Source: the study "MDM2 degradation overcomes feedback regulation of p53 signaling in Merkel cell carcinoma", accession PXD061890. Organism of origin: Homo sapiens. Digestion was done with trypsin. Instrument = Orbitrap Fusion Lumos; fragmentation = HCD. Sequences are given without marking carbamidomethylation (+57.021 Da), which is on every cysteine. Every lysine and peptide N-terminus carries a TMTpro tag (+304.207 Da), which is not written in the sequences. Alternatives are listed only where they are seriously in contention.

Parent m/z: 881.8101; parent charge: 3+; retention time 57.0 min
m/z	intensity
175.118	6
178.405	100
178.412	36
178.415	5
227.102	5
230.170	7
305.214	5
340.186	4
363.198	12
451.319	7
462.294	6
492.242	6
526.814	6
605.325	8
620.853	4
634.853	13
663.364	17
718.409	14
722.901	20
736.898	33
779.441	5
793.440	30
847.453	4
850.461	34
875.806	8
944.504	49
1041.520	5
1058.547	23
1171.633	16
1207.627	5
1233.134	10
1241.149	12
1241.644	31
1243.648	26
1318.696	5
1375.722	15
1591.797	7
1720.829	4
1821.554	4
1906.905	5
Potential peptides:
* KGEESEGFLNPELLETSR | high
Modifications: only the fixed ones
Formula: C103[13C]14H189N25[15N]4O39
Calculated monoisotopic mass: 2642.4049 Da
Error: +1.4 ppm
Share of listed intensity explained: 56%
Cleavages seen: 14 of 17
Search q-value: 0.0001
Observed mass: 2642.408 Da
Order taken from the database: G2-E3, S5-E6, T16-S17
Fragment assignments: 175.118 y1, 363.198 y3, 492.242 y4, 605.325 y5, 718.409 y6, 847.453 y7, 944.504 y8, 1058.547 y9, 1171.633 y10, 1318.696 y11, 1375.722 y12, 1591.797 y14, 1720.829 y15, 1906.905 y17, 462.294 b3++, 526.814 b4++, 634.853 b6++, 663.364 b7++, 736.898 b8++, 793.440 b9++, 850.461 b10++, 1041.520 y9-NH3, 875.806 prec-H2O+++, 227.102 int. PE, 340.186 int. PEL, 305.214 intact tag